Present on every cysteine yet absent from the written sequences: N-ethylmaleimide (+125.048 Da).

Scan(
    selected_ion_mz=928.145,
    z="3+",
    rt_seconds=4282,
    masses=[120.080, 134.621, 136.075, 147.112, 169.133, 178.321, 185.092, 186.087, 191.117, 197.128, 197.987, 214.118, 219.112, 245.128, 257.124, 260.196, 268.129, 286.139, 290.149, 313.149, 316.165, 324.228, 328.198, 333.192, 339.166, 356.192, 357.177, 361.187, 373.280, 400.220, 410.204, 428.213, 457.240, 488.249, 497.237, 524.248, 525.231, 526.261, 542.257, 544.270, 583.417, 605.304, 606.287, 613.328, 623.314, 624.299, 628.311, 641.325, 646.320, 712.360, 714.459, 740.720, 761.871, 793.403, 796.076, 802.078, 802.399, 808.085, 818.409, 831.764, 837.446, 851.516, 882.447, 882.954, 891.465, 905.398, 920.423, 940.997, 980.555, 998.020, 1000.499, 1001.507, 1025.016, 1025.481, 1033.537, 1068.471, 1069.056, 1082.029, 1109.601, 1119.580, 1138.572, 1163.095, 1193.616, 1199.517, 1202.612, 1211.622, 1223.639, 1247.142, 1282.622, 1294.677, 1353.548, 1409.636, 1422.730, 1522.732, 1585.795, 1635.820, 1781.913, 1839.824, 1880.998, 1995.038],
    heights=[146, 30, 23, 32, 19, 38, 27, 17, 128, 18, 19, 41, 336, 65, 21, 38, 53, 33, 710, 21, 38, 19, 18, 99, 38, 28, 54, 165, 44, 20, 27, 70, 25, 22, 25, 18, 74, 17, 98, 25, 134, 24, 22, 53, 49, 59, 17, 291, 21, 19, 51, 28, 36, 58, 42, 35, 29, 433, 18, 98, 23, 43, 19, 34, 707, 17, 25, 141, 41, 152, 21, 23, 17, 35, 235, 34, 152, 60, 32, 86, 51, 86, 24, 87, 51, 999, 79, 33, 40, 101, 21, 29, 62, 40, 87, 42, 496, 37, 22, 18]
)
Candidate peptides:
1. FAAAPSTAANVPVYQANEEHMPILIK - 0.99
Modifications: none | Chemical formula: C126H196N32O37S | Share of listed intensity explained: 74% | Bond coverage: 22 of 25 | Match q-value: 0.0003 | Measured neutral mass: 2781.413 Da | Residues the ladder does not order: F1-A2, P12-V13, P22-I23
Identified fragments: Imm-F = 120.080, Imm-Y = 136.075, y1 = 147.112, int. VP-28 = 169.133, int. PS = 185.092, int. AN = 186.087, a2 = 191.117, int. VP = 197.128, int. NV = 214.118, b2 = 219.112, int. AAN = 257.124, y2 = 260.196, int. PST-18 = 268.129, int. PST = 286.139, b3 = 290.149, int. PIL = 324.228, a4 = 333.192, int. AANV = 356.192, int. APST = 357.177, b4 = 361.187, y3 = 373.280, int. PSTAA = 428.213, int. PVYQ = 488.249, int. PSTAAN = 542.257, y5 = 583.417, b7-18 = 628.311, b7 = 646.320, y6 = 714.459, y13^2+ = 793.403, y23^3+ = 831.764, y7 = 851.516, y15-17^2+ = 882.954, y15^2+ = 891.465, y16^2+ = 940.997, y8 = 980.555, y17^2+ = 998.020, b11 = 1001.507, y18-17^2+ = 1025.016, y18^2+ = 1033.537, y19^2+ = 1069.056, y9 = 1109.601, y20^2+ = 1119.580, y21^2+ = 1163.095, y22-18^2+ = 1202.612, y22^2+ = 1211.622, y10 = 1223.639, y23^2+ = 1247.142, y11 = 1294.677, y12 = 1422.730, y13 = 1585.795, y15 = 1781.913, y16 = 1880.998, y17 = 1995.038

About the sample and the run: Species in the dataset: Yarrowia lipolytica and Rhodotorula toruloides. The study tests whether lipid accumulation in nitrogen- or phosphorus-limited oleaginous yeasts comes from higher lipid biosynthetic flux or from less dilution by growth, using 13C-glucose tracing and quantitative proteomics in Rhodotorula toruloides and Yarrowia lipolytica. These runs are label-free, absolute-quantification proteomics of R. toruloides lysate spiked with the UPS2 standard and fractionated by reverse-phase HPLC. Recorded for this sample: strain: IFO0880; material: cells; method: label-free data-dependent acquisition, Orbitrap Fusion Lumos. Cleavage enzyme: trypsin. Acquired with HCD fragmentation.